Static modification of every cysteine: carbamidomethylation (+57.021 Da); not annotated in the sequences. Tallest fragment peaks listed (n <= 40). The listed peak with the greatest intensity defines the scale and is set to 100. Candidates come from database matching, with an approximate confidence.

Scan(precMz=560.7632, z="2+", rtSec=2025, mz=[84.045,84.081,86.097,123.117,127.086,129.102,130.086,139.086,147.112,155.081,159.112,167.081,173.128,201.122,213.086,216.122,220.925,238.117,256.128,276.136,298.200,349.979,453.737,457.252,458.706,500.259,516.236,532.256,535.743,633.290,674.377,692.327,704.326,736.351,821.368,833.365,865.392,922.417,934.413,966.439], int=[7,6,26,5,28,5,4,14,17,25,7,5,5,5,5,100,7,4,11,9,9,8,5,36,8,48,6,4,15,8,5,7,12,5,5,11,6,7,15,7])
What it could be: no peptide assigned
Precursor neutral mass: 1119.512 Da

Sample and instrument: Sample from Homo sapiens. The sample: strain: HEK293T; material: immunoprecipitated Flag-tagged G6PD (gel band); extract: anti-Flag immunoprecipitation, in-gel tryptic digest. Digestion protease: trypsin. Fragmentation: HCD; instrument: Q Exactive.